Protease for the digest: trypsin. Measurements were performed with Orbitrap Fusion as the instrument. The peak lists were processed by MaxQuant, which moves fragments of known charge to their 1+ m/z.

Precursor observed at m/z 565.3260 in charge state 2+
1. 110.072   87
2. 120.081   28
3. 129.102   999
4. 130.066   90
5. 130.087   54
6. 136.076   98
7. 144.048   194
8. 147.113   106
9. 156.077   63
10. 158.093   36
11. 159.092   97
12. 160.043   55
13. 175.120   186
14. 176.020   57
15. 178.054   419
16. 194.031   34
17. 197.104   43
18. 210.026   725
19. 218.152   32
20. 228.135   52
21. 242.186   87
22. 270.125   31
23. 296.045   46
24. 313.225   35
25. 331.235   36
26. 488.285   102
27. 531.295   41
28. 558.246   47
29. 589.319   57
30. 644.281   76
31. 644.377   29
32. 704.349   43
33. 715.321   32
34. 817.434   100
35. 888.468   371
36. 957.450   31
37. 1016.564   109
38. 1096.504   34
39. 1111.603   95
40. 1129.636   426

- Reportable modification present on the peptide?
  No, there is none to report.

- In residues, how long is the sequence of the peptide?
  The peptide has 10 residues.

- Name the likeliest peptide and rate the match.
  LKALDEELAK
Certainty: confident, 99%

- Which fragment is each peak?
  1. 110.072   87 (unassigned)
2. 120.081   28 (unassigned)
3. 129.102   999 (y1-H2O)
4. 130.066   90 (unassigned)
5. 130.087   54 (y1-NH3)
6. 136.076   98 (unassigned)
7. 144.048   194 (unassigned)
8. 147.113   106 (y1)
9. 156.077   63 (unassigned)
10. 158.093   36 (unassigned)
11. 159.092   97 (unassigned)
12. 160.043   55 (unassigned)
13. 175.120   186 (unassigned)
14. 176.020   57 (unassigned)
15. 178.054   419 (unassigned)
16. 194.031   34 (unassigned)
17. 197.104   43 (unassigned)
18. 210.026   725 (unassigned)
19. 218.152   32 (y2)
20. 228.135   52 (unassigned)
21. 242.186   87 (b2)
22. 270.125   31 (unassigned)
23. 296.045   46 (unassigned)
24. 313.225   35 (b3)
25. 331.235   36 (y3)
26. 488.285   102 (unassigned)
27. 531.295   41 (unassigned)
28. 558.246   47 (unassigned)
29. 589.319   57 (y5)
30. 644.281   76 (unassigned)
31. 644.377   29 (unassigned)
32. 704.349   43 (y6)
33. 715.321   32 (unassigned)
34. 817.434   100 (y7)
35. 888.468   371 (y8)
36. 957.450   31 (unassigned)
37. 1016.564   109 (y9)
38. 1096.504   34 (unassigned)
39. 1111.603   95 (unassigned)
40. 1129.636   426 (unassigned)

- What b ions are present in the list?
  b2 and b3.

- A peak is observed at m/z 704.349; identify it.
  Identity of m/z 704.349: y6 - the last 6 residues (DEELAK), charge 1+.

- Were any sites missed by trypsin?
  It contains 1, located after K2.